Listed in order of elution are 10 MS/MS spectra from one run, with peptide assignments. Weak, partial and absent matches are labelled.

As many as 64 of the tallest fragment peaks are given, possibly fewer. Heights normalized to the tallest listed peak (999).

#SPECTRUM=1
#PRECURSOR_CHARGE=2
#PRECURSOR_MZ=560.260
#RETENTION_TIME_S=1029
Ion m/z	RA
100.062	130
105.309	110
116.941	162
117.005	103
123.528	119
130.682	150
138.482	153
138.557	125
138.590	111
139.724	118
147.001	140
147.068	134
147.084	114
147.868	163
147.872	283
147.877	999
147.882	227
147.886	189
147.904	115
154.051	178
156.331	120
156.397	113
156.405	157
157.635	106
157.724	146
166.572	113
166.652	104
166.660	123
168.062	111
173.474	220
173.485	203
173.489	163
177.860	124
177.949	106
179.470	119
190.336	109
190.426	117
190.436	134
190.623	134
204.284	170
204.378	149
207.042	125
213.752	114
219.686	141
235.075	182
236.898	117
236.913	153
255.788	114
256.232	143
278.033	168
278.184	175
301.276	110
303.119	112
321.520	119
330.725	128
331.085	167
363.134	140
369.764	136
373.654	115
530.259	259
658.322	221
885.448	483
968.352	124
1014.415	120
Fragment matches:
y4	530.259
y5	658.322
y7	885.448
b2	235.075
Peptide call: SM[Oxidation]NIQPEER
P(correct): 0.35

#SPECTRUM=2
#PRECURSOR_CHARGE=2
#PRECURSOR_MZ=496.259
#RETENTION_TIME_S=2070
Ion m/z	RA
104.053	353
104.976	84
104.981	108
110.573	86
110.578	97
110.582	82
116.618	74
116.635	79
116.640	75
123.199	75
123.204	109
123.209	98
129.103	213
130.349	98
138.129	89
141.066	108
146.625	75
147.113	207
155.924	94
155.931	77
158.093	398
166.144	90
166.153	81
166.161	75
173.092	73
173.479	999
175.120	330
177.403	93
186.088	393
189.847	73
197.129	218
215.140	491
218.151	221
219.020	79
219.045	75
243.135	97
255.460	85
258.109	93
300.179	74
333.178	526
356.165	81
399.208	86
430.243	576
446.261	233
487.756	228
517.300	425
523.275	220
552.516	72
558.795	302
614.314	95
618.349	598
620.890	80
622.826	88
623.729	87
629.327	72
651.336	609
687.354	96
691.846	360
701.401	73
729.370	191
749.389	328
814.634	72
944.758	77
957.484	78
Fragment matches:
y1	147.113
y2	218.151
y3	333.178
y4	446.261
y5	517.300
y6	618.349
y7	749.389
b2	243.135
y1-18	129.103
b3-18	356.165
a2	215.140
Imm-M	104.053
Peptide call: ELMTAIN[Deamidated]AK
P(correct): 0.99
Theoretical neutral mass: 990.5056 Da
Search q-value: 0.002
Species: Nitratidesulfovibrio vulgaris

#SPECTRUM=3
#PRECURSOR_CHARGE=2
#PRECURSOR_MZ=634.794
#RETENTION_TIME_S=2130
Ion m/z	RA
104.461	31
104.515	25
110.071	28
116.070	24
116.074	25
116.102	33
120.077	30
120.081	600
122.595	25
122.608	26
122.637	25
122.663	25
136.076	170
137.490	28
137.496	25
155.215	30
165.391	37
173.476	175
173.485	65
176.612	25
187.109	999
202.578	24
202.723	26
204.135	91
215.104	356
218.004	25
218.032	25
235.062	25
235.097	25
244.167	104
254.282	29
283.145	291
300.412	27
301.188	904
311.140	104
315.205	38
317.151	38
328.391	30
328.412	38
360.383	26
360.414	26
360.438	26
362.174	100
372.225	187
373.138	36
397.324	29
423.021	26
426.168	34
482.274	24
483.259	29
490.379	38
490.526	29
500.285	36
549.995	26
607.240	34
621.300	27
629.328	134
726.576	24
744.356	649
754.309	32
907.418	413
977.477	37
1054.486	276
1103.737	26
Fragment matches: nothing assigned
Peptide call: unknown

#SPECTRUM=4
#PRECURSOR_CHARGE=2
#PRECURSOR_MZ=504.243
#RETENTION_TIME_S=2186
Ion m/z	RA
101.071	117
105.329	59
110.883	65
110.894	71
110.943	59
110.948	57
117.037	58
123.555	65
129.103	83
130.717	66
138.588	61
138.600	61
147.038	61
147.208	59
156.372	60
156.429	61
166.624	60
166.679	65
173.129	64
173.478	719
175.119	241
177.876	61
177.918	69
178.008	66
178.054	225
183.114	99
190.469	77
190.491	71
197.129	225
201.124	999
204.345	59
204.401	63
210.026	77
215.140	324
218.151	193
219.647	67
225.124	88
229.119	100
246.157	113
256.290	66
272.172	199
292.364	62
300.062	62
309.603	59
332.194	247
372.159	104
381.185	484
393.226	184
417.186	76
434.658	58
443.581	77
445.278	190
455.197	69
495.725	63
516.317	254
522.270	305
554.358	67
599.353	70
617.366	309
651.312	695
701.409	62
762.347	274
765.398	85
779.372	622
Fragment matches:
y1	175.119
y2	246.157
y3	393.226
y4	522.270
y5	651.312
y6	779.372
b2	229.119
y6-17	762.347
y6-18(2+)	381.185
a2	201.124
Imm-Q	101.071
Peptide call: DLQEEFAR
P(correct): 0.99
Theoretical neutral mass: 1006.4720 Da
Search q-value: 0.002
Species: Nitratidesulfovibrio vulgaris
Peptide ends: one end was not made by the enzyme

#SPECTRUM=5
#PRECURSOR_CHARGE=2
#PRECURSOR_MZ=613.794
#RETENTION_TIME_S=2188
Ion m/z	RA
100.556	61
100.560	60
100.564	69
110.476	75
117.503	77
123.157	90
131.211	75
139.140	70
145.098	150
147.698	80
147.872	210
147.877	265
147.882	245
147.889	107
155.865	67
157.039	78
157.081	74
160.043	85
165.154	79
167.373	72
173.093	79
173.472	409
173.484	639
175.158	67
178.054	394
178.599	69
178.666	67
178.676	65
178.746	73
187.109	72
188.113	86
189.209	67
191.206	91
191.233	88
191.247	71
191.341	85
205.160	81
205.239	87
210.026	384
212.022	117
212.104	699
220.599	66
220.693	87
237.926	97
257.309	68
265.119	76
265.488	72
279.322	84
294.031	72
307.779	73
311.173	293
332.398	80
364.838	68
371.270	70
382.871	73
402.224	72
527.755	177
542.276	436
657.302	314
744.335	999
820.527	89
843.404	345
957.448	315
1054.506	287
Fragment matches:
y4	542.276
y5	657.302
y6	744.335
y7	843.404
y8	957.448
y9	1054.506
y9(2+)	527.755
b2	173.093
a2	145.098
int PNV	311.173
Peptide call: TAPNVSN[Deamidated]YFGR
P(correct): 0.99
Theoretical neutral mass: 1225.5728 Da
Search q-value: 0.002
Species: Nitratidesulfovibrio vulgaris

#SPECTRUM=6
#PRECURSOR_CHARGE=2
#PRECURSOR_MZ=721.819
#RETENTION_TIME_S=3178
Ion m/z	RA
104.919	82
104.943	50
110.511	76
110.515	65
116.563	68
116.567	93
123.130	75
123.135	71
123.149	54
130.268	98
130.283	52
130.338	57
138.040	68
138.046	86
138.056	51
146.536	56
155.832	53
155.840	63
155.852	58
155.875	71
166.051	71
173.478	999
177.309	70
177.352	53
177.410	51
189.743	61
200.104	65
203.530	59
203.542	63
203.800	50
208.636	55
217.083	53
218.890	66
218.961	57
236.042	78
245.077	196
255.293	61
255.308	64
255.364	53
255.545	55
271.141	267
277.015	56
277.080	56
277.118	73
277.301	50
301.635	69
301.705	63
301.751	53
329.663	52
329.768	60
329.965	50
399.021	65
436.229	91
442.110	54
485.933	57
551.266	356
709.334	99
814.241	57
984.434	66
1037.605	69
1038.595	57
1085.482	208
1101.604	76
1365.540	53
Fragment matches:
y4	551.266
y6	709.334
y9	984.434
y10	1085.482
b2	245.077
a2	217.083
Peptide call: DEITGSMSAPFC[Carbamidomethyl]K
P(correct): 0.85
Theoretical neutral mass: 1441.6218 Da
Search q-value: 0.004
Species: Nitratidesulfovibrio vulgaris
Peptide ends: one end was not made by the enzyme

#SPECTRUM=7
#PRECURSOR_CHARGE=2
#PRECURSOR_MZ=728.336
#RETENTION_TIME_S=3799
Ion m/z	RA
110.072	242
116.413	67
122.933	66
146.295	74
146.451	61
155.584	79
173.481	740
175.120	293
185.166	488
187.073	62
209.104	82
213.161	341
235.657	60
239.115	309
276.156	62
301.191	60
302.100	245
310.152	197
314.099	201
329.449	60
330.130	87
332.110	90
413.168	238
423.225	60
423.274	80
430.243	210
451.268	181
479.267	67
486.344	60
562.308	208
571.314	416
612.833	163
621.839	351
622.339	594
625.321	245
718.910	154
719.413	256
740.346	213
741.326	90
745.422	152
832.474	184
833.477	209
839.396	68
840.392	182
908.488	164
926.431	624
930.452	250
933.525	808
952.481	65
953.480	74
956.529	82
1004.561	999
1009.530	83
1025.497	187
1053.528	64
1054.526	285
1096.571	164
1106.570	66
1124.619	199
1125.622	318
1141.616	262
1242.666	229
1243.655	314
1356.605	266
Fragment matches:
y2	276.156
y3	423.225
y5	625.321
y6	740.346
y7	926.431
y8	1025.497
y11	1356.605
b3	330.130
b4-18	413.168
Peptide call: VN[Deamidated]DTVWDTTFEK
P(correct): 0.90
Theoretical neutral mass: 1454.6565 Da
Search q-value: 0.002
Species: Nitratidesulfovibrio vulgaris

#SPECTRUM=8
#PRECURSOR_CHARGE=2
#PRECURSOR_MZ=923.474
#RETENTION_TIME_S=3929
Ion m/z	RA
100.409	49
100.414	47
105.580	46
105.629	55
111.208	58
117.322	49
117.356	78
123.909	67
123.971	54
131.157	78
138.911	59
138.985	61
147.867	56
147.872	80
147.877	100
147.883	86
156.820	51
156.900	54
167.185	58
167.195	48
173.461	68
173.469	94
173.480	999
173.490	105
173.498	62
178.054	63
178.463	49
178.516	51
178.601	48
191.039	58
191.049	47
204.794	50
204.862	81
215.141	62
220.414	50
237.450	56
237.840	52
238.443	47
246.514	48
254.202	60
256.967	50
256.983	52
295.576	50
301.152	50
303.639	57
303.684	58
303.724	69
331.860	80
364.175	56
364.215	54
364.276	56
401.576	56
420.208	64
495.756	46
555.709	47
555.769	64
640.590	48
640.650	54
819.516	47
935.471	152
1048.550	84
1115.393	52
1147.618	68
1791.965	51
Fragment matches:
y4	420.208
y9	935.471
y10	1048.550
y11	1147.618
a2	215.141
Peptide call: LEDGGVQVLN[Deamidated]TSLVDASK
P(correct): 0.50

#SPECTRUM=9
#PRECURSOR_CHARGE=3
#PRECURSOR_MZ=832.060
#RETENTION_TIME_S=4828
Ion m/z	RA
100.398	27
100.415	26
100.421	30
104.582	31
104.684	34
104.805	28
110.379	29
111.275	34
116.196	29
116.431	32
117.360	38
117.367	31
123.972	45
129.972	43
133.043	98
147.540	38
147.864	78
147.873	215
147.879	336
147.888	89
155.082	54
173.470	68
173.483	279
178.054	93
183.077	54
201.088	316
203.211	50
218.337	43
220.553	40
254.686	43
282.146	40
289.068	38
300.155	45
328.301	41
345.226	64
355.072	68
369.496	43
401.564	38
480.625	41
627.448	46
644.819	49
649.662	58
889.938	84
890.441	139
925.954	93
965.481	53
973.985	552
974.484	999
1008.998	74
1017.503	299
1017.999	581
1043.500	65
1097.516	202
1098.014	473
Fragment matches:
y3	345.226
y16(2+)	889.938
y18(2+)	973.985
y19(2+)	1017.503
y20(2+)	1097.516
b2	201.088
b3	300.155
b2-18	183.077
b3-18	282.146
Imm-C(cam)	133.043
y16(2+) isotope	890.441
y18(2+) isotope	974.484
y19(2+) isotope	1017.999
y20(2+) isotope	1098.014
Peptide call: EAVC[Carbamidomethyl]SPAGNTIAAMNQFDRDAVR with an M+1 precursor
P(correct): 0.90
Theoretical neutral mass: 2492.1536 Da
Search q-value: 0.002
Species: Nitratidesulfovibrio vulgaris

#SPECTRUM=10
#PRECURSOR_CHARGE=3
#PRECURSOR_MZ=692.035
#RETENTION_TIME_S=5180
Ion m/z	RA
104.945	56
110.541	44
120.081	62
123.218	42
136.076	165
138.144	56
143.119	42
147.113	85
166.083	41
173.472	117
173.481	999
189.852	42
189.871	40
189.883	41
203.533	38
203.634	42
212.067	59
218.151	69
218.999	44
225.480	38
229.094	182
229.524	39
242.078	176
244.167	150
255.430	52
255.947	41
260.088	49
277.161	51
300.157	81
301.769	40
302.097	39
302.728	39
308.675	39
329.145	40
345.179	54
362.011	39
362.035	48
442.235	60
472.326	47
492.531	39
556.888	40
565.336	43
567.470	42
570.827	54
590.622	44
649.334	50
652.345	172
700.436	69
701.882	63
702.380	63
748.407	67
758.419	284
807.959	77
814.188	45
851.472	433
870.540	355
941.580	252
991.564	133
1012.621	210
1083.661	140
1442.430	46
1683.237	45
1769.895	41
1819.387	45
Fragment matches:
y1	147.113
y2	218.151
y5	565.336
y13(2+)	652.345
y14(2+)	701.882
y15(2+)	758.419
y16(2+)	807.959
y17(2+)	851.472
b3	260.088
b3-18	242.078
int SGIS	345.179
Imm-Y	136.076
y14(2+) isotope	702.380
Peptide call: DSGISVIVGQRPGGAN[Deamidated]YALAK
P(correct): 0.75
Could also be: DSGISVIVGQ[Deamidated]RPGGANYALAK, probability 0.10
Species: Nitratidesulfovibrio vulgaris

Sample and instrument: The origin of the sample is Nitratidesulfovibrio vulgaris str. Hildenborough. The sample: strain: Hildenborough DSM 644; material: whole cell pellet; treatment: no sulfamethoxazole; dose: 0 µM; medium: hydrogen, acetate, sulfate; time: day 31, late stationary phase; extract: tryptic digest of crude extract. enzyme=trypsin. The peptide ions were fragmented by HCD; the mass spectrometer was Orbitrap Fusion.